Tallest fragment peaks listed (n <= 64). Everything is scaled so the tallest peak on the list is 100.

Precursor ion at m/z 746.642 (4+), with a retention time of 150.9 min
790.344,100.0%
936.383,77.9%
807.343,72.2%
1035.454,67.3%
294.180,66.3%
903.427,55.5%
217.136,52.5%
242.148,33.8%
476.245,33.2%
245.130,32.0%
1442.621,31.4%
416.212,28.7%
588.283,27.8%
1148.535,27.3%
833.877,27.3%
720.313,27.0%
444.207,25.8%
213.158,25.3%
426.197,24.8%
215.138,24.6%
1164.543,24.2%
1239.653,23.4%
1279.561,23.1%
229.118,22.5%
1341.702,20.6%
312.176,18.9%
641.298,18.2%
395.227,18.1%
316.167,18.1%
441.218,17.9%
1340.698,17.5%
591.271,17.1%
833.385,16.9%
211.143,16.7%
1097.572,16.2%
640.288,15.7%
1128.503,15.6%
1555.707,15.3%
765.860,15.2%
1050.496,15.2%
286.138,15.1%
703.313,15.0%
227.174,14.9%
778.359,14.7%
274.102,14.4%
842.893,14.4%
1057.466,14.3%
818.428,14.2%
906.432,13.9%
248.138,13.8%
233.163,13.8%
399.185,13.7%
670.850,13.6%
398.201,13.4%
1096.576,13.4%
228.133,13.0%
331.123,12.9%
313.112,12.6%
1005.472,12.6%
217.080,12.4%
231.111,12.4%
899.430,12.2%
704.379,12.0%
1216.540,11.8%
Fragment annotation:
| m/z | ion |
|---|---|
| 217.136 | a2+ |
| 245.130 | b2+ |
| 316.167 | b3+ |
| 476.245 | y4+ |
| 591.271 | y5+ |
| 670.850 | b12++ |
| 720.313 | y6+ |
| 807.343 | y7+ |
| 936.383 | y8+ |
| 1035.454 | y9+ |
| 1148.535 | y10+ |
| 1239.653 | b11+ |
| 1340.698 | b12+ |
| 1341.702 | b12+ isotope |
What it could be:
* IMALAVEHQFVTPLTALLVESEDATER: 0.90
Modified residues: none
Molecular formula: C132H215N33O43S
Theoretical neutral mass: 2982.5372 Da
Intensity explained: 32%
Backbone bonds with an ion: 11 of 26
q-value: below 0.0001
Source protein: Inter-alpha-trypsin inhibitor heavy chain 2 (ITIH2, A0A671XUQ4)
Species: Sparus aurata
Measured neutral mass: 2982.539 Da
Order taken from the database: I1-M2, L4-V11, P13-L17, A24-R27
Likely co-fragmented peptide: TGDGLIQLYDNFLSDFEHR, 3+, precursor 747.36. Ions: b3+ 274.102, y2+ 312.176, b4+ 331.123, y3+ 441.218, b5+ 444.207, y4+ 588.283, y5+ 703.313, y6+ 790.344, y7+ 903.427, y8+ 1050.496, y9+ 1164.543, y10+ 1279.561, y11+ 1442.621, y12+ 1555.707

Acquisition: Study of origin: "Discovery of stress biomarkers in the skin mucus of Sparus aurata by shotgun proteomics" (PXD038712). Sample organism: Sparus aurata. Recorded for this sample: material: skin mucus; treatment: hypoxia. The proteins underwent trypsin digestion. Instrument: Q Exactive.